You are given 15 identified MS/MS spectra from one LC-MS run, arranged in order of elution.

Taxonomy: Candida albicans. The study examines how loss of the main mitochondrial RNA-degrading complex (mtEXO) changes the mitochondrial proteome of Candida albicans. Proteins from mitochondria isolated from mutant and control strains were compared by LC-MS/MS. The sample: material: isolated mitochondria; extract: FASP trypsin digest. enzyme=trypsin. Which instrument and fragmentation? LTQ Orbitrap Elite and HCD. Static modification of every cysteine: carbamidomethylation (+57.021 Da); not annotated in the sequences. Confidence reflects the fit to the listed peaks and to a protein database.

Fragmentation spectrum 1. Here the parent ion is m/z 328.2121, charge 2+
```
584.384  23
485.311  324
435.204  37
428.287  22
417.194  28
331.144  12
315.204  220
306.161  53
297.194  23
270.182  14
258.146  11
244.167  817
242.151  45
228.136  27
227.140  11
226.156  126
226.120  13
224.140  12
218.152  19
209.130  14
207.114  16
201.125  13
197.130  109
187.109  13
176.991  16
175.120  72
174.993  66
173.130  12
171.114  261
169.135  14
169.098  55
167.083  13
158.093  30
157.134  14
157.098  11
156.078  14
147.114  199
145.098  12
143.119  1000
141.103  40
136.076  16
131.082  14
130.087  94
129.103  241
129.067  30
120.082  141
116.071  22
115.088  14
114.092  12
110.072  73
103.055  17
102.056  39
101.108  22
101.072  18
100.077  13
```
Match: AVGIAPK
Conf.: 99%
Alternative assignments: -
Precursor mass error: +4.9 ppm | Explained intensity: 78% | Backbone bonds with an ion: 6 of 6 | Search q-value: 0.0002 | Protein match: Large ribosomal subunit protein eL13 (RPL13, O59931) | Protein positions: 82-88
Explained peaks: imm K 101.11, y1-H2O 129.10, y1-NH3 130.09, AP-CO internal 141.10, a2 143.12, y1 147.11, VG internal 157.10, AP internal 169.10, b2 171.11, y2-H2O 226.16, y2-NH3 227.14, b3 228.14, GIA internal 242.15, y2 244.17, VGI internal 270.18, y3-H2O 297.19, y3 315.20, y4 428.29, y5 485.31, y6 584.38

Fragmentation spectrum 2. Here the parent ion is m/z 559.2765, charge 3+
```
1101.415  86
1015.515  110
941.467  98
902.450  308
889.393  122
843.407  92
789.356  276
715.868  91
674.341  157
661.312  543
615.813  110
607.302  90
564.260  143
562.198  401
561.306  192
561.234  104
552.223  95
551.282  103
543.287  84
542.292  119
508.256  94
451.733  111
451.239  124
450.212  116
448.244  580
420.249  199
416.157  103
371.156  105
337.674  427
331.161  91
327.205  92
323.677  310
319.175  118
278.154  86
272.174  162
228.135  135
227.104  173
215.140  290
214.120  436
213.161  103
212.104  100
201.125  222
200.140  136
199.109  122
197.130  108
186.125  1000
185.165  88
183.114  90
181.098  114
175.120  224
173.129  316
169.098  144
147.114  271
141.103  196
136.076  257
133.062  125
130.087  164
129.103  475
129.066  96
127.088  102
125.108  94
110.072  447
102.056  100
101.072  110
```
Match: RPGHPEINNPNMSGR
Conf.: 99%
Alternative assignments: -
Precursor mass error: +4.1 ppm | Explained intensity: 29% | Backbone bonds with an ion: 9 of 14 | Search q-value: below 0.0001 | Protein match: Nab3p (NAB3, A0A1D8PPX7) | Protein positions: 434-448
Explained peaks: imm E 102.06, imm H 110.07, y1 175.12, y3 319.18, y6++ 331.16, b6++ 337.67, a4 420.25, b4 448.24, y4 450.21, b8++ 451.24, b9++ 508.26, y5 564.26, y6 661.31, b6 674.34, y8 889.39, b9 1015.52

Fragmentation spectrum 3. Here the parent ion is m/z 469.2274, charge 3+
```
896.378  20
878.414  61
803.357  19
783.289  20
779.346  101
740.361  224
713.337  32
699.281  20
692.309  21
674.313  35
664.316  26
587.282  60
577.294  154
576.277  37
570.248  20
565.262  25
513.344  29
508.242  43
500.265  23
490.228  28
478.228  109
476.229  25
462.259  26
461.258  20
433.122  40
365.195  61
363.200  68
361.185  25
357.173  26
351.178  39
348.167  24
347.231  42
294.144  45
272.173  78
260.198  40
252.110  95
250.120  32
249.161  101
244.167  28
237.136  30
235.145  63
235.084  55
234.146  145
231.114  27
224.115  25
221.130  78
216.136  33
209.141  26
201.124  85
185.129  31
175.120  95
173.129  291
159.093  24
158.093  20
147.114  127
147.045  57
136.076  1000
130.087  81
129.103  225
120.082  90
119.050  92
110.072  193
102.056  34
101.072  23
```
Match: YLNHVSDDDISK
Conf.: 99%
Alternative assignments: -
Precursor mass error: +5.9 ppm | Explained intensity: 61% | Backbone bonds with an ion: 9 of 11 | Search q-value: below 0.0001 | Protein match: Phosphoglycerate mutase (GPM2, Q59VM6) | Protein positions: 197-208
Explained peaks: imm H 110.07, y1-H2O 129.10, y1-NH3 130.09, imm Y 136.08, y1 147.11, IS-CO internal 173.13, IS internal 201.12, HV-CO internal 209.14, y2-H2O 216.14, NH-CO internal 224.12, y2 234.15, HV internal 237.14, a2 249.16, NH internal 252.11, y3 347.23, NHV internal 351.18, a3 363.20, LNH internal 365.20, SDDD internal 433.12, y4 462.26, y9++ 508.24, y10++ 565.26, y6 692.31, y7 779.35, y8 878.41

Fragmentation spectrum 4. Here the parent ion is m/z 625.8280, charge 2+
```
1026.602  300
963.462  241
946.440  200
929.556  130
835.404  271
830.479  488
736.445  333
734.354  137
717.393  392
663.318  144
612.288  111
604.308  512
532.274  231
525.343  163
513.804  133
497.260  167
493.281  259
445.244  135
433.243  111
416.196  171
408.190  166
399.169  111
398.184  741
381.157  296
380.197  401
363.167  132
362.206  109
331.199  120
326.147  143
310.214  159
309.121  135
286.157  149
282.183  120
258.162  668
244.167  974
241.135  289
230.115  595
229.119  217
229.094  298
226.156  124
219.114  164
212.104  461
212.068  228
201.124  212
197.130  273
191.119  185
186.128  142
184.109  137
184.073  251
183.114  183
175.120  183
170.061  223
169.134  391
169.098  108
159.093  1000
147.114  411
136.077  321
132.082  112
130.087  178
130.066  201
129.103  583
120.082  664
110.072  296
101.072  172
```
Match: LDDGNPNPAIPK
Conf.: 90%
Alternative assignments: -
Precursor mass error: +8.9 ppm | Explained intensity: 18% | Backbone bonds with an ion: 5 of 11 | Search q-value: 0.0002 | Protein match: Eukaryotic translation initiation factor 3 subunit B (PRT1, Q5AGV4) | Protein positions: 476-487
Explained peaks: y1-H2O 129.10, y1-NH3 130.09, y1 147.11, a2 201.12, y2-H2O 226.16, b2 229.12, y2 244.17, y5 525.34, y7 736.45
Likely interfering peptide: WVQTAMSGGPSK [z=2] - b2 286.16, y3 331.20, y5 445.24, y6 532.27, y7 663.32, y8 734.35, y9 835.40, y10 963.46

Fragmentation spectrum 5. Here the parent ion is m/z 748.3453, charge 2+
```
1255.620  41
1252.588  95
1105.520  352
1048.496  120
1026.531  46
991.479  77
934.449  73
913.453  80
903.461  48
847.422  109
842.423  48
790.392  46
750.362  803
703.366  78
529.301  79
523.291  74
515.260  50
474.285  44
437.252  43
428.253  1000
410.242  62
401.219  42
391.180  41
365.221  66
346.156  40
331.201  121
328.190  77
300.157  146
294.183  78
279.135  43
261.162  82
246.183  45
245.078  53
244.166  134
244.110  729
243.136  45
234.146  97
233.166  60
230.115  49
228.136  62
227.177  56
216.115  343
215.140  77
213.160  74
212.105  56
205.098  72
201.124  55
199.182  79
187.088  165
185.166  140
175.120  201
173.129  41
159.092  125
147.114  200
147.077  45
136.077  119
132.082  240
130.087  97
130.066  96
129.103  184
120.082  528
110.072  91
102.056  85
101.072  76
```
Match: GWFGGGSGSSSTPPSK
Conf.: 99%
Alternative assignments: -
Precursor mass error: +1.4 ppm | Explained intensity: 54% | Backbone bonds with an ion: 13 of 15 | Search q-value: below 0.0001 | Protein match: Cytochrome c oxidase assembly protein COX20, mitochondrial (CAALFM_C702480WA, Q5AH72) | Protein positions: 2-17
Explained peaks: imm F 120.08, y1-H2O 129.10, y1-NH3 130.09, y1 147.11, imm W 159.09, FG internal 205.10, a2 216.12, y2 234.15, b2 244.11, y3 331.20, b3 391.18, y4-H2O 410.24, y4 428.25, y5 529.30, y7 703.37, y8 790.39, y9 847.42, y10 934.45, y11 991.48, y12 1048.50, y13 1105.52, y14 1252.59

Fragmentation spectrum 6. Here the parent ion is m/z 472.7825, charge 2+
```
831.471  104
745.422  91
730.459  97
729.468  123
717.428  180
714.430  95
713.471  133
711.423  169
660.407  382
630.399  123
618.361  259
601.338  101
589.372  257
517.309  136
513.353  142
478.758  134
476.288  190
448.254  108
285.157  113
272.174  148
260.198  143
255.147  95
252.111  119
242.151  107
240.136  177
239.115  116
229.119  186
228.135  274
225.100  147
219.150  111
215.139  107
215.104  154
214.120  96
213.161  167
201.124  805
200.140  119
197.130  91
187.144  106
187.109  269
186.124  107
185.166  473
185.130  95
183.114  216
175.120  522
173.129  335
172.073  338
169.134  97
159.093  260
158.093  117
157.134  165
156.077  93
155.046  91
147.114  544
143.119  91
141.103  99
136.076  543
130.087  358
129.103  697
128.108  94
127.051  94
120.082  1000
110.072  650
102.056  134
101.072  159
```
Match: GNIALSTLR
Conf.: 90%
Alternative assignments: -
Precursor mass error: +5.7 ppm | Explained intensity: 15% | Backbone bonds with an ion: 5 of 8 | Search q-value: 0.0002 | Protein match: Xaa-Pro aminopeptidase (CAALFM_C200360CA, A0A1D8PG26) | Protein positions: 529-537
Explained peaks: b2-NH3 155.05, y1-NH3 158.09, b2 172.07, y1 175.12, b3 285.16, y4 476.29, y5 589.37, y6 660.41

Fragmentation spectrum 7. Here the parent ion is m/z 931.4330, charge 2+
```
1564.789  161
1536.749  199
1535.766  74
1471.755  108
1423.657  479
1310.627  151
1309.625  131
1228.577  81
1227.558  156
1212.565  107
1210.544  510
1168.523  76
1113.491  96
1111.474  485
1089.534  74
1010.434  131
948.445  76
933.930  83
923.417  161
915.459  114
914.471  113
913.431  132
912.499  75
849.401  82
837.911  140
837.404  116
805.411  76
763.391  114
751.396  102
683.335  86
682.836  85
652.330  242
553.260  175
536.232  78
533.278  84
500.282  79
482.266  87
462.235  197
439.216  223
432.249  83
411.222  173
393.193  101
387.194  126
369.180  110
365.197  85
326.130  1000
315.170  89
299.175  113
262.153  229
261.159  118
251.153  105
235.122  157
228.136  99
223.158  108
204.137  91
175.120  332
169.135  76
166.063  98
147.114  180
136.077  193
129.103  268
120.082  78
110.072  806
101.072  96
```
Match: MGHINVVTSSMQDAESR
Conf.: 99%
Alternative assignments: -
Precursor mass error: +3.0 ppm | Explained intensity: 60% | Backbone bonds with an ion: 10 of 16 | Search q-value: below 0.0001 | Protein match: Phosphoribosylaminoimidazole carboxylase (ADE2, Q92210) | Protein positions: 359-375
Explained peaks: imm Q 101.07, imm H 110.07, y1 175.12, HI-CO internal 223.16, IN internal 228.14, HI internal 251.15, y2 262.15, b3 326.13, HIN internal 365.20, a4 411.22, b4 439.22, y4 462.24, b5-NH3 536.23, b5 553.26, b6 652.33, b7 751.40, y15++ 837.40, y15++ isotope 837.91, y9 1010.43, y10 1111.47, y11 1210.54, y12 1309.63, y12 isotope 1310.63, y13 1423.66, y14 1536.75

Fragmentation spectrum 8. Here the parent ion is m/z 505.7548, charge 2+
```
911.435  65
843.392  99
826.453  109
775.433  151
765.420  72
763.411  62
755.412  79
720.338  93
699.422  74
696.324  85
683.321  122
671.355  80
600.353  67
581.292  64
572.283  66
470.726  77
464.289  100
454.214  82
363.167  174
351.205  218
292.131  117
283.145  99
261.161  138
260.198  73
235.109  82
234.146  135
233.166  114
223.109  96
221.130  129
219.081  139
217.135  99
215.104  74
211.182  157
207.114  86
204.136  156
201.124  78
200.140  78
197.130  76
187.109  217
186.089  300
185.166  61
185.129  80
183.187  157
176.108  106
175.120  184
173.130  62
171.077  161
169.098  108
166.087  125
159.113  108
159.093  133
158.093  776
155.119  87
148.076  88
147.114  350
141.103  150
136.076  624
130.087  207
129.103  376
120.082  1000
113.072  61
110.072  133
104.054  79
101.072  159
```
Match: VDITQCFK
Conf.: 99%
Alternative assignments: -
Precursor mass error: +4.7 ppm | Explained intensity: 27% | Backbone bonds with an ion: 5 of 7 | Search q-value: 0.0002 | Protein match: rRNA biogenesis protein RRP5 (CAALFM_C202540WA, A0A1D8PGR5) | Protein positions: 893-900
Explained peaks: imm Q 101.07, imm F 120.08, y1-H2O 129.10, y1-NH3 130.09, y1 147.11, a2 187.11, b2 215.10, y3 454.21, y5 683.32, y7 911.44

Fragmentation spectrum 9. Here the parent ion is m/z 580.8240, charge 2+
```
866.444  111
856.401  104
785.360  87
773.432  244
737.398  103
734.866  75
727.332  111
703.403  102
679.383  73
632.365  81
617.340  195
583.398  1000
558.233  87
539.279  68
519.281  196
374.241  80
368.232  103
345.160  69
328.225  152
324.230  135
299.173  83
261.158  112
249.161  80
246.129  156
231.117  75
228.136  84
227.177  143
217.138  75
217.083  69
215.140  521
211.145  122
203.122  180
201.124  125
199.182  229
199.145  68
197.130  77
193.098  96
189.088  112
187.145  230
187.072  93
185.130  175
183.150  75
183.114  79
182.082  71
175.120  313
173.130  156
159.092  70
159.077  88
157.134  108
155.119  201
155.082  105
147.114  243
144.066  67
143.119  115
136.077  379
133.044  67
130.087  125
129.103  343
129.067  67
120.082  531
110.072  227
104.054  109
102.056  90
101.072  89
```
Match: VMNLALPTSSK
Conf.: 90%
Alternative assignments: -
Precursor mass error: +5.5 ppm | Explained intensity: 16% | Backbone bonds with an ion: 6 of 10 | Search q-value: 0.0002 | Protein match: Protein transport protein SEC24 (SEC24, Q5AQ76) | Protein positions: 622-632
Explained peaks: imm M 104.05, y1-H2O 129.10, y1-NH3 130.09, y1 147.11, a2 203.12, b2 231.12, b3 345.16, y5 519.28, y6 632.37, y7 703.40

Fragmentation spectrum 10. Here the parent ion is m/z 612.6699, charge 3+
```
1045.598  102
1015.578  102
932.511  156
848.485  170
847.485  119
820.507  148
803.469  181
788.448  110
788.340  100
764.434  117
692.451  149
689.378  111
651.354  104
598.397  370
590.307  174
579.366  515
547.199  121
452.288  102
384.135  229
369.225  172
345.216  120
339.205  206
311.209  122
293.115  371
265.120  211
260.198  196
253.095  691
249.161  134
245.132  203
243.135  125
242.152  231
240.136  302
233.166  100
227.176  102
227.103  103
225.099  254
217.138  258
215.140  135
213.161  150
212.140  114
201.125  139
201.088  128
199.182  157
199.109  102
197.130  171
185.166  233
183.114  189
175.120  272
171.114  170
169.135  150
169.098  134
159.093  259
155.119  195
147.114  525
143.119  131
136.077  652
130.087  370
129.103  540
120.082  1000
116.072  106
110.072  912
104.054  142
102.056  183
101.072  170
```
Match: DHMYLQLSHLPAAVLK
Conf.: 90%
Alternative assignments: -
Precursor mass error: +6.3 ppm | Explained intensity: 42% | Backbone bonds with an ion: 7 of 15 | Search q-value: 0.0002 | Protein match: Succinate dehydrogenase [ubiquinone] flavoprotein subunit, mitochondrial (SDH1, Q5A2A1) | Protein positions: 352-367
Explained peaks: imm Q 101.07, imm M 104.05, imm H 110.07, y1-H2O 129.10, y1-NH3 130.09, imm Y 136.08, y1 147.11, a2 225.10, PAA internal 240.14, AAV internal 242.15, b2 253.10, y2 260.20, PAAV internal 339.21, b3 384.14, PAAVL internal 452.29, b4 547.20, y6 598.40, b6 788.34

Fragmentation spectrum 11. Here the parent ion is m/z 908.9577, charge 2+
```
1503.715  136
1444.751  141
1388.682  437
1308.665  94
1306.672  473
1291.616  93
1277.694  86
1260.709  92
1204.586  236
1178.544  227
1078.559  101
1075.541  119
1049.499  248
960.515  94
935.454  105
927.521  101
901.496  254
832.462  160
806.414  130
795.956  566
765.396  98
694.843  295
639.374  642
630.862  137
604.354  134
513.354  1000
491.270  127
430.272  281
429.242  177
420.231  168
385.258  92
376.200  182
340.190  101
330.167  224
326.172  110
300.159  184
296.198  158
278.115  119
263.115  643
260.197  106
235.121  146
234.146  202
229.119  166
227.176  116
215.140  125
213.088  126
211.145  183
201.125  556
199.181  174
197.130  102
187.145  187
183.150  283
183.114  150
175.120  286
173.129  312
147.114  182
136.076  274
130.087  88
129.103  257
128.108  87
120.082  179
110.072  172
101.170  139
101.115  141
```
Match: VTIDPLENESDIACLK
Conf.: 99%
Alternative assignments: -
Precursor mass error: +4.6 ppm | Explained intensity: 38% | Backbone bonds with an ion: 13 of 15 | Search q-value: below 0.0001 | Protein match: Serine/threonine protein kinase (AKL1, Q5A5P2) | Protein positions: 37-52
Explained peaks: y1-H2O 129.10, y1-NH3 130.09, y1 147.11, a2 173.13, b2-H2O 183.11, b2 201.13, y2 260.20, b3-H2O 296.20, DIA internal 300.16, IDP internal 326.17, TID internal 330.17, PLE internal 340.19, y3 420.23, y4 491.27, y5 604.35, b6 639.37, y12++ 694.84, y7 806.41, y8 935.45, y9 1049.50, y10 1178.54, y11 1291.62, y12 1388.68, y13 1503.72

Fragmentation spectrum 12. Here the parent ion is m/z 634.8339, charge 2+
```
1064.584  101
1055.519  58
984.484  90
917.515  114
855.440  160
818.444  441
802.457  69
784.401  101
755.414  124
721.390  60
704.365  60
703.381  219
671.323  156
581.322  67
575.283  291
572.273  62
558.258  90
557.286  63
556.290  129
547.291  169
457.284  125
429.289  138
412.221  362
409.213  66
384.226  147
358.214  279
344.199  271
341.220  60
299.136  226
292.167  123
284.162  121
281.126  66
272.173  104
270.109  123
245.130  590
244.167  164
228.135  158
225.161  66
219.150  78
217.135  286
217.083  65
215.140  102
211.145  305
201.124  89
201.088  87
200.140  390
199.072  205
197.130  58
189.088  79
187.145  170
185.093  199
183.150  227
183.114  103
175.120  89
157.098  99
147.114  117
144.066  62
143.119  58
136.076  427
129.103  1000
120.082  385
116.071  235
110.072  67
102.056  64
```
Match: NLLQEVYFDK
Conf.: 99%
Alternative assignments: -
Precursor mass error: +6.6 ppm | Explained intensity: 25% | Backbone bonds with an ion: 5 of 9 | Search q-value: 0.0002 | Protein match: F-actin-capping protein subunit beta (CAALFM_C401950WA, Q5AMP9) | Protein positions: 247-256
Explained peaks: imm E 102.06, imm F 120.08, y1-H2O 129.10, imm Y 136.08, y1 147.11, a2 200.14, b2 228.14, b3 341.22, y3 409.21, y4 572.27

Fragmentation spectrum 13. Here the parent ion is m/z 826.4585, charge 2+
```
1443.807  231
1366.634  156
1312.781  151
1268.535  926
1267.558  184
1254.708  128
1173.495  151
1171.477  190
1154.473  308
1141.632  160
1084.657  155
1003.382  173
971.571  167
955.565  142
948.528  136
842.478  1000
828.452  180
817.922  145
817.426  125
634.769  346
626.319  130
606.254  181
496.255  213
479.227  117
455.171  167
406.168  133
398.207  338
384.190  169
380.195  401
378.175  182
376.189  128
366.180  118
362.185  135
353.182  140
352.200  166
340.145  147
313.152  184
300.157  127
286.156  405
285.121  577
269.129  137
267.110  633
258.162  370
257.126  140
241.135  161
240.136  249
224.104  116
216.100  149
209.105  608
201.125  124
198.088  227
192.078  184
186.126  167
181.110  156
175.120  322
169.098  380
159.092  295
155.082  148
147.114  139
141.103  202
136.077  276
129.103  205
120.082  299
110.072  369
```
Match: AHMDIINNLTGLALR
Conf.: 90%
Alternative assignments: -
Precursor mass error: +9.0 ppm | Explained intensity: 16% | Backbone bonds with an ion: 6 of 14 | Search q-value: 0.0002 | Protein match: 1-phosphatidylinositol 4-kinase (STT4, A0A1D8PTE0) | Protein positions: 322-336
Explained peaks: imm H 110.07, y1 175.12, a2 181.11, b2 209.11, b3 340.15, b4 455.17, y9 971.57, y10 1084.66, y12 1312.78, y13 1443.81

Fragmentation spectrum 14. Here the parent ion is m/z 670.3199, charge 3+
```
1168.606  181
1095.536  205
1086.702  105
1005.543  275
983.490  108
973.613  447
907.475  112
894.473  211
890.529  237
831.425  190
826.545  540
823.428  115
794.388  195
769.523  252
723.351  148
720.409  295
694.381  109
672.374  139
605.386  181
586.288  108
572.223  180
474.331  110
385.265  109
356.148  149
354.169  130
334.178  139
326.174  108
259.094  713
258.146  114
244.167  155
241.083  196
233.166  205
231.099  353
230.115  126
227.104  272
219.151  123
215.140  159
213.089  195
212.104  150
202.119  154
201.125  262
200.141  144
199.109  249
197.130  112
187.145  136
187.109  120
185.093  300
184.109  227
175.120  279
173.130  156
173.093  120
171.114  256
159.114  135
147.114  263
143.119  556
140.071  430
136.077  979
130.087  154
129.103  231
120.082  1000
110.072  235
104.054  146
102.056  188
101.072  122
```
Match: QTPEETDIGMIAHYFEK
Conf.: 90%
Alternative assignments: -
Precursor mass error: +6.5 ppm | Explained intensity: 35% | Backbone bonds with an ion: 7 of 16 | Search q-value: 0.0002
Explained peaks: a1 101.07, imm E 102.06, imm M 104.05, imm H 110.07, imm F 120.08, y1-H2O 129.10, y1-NH3 130.09, imm Y 136.08, y1 147.11, a2 202.12, b2-H2O 212.10, b2-NH3 213.09, b2 230.12, y2-H2O 258.15, PEE internal 356.15, PEETD internal 572.22, y4 586.29, y5 723.35, y6 794.39, y7 907.48, y9 1095.54

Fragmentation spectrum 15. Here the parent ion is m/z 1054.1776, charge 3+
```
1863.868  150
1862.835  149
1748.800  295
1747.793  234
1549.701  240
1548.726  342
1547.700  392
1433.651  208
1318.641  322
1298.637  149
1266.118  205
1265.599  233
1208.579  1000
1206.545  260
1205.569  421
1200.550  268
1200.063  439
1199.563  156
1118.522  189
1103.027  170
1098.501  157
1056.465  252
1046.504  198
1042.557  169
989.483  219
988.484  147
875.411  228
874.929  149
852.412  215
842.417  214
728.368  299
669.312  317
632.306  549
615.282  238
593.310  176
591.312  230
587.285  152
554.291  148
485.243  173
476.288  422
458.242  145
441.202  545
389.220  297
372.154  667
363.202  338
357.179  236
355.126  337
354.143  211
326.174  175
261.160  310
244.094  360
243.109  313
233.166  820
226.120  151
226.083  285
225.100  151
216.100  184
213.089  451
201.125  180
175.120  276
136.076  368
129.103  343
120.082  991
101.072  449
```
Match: FIQNEIPDIDLDSINDLSEFNHDISTR
Conf.: 99%
Alternative assignments: -
Precursor mass error: +3.6 ppm | Explained intensity: 73% | Backbone bonds with an ion: 19 of 26 | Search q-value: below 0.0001
Explained peaks: imm Q 101.07, imm F 120.08, y1 175.12, SI internal 201.13, PD internal 213.09, NE-CO internal 216.10, NE-H2O internal 226.08, a2 233.17, QN internal 243.11, NE internal 244.09, b2 261.16, IPD internal 326.17, QNE-H2O internal 354.14, NEI internal 357.18, y3 363.20, QNE internal 372.15, b3 389.22, PDID internal 441.20, y4 476.29, b4-H2O 485.24, y5 591.31, b5-NH3 615.28, b5 632.31, PDIDLD internal 669.31, y6 728.37, y7 842.42, y17++ 988.48, y8 989.48, y9 1118.52, y21-H2O++ 1199.56, y21-NH3++ 1200.06, y10 1205.57, y21++ 1208.58, b11 1298.64, y11 1318.64, y12 1433.65, y13 1547.70, y15 1747.79, y15 isotope 1748.80, y16 1862.84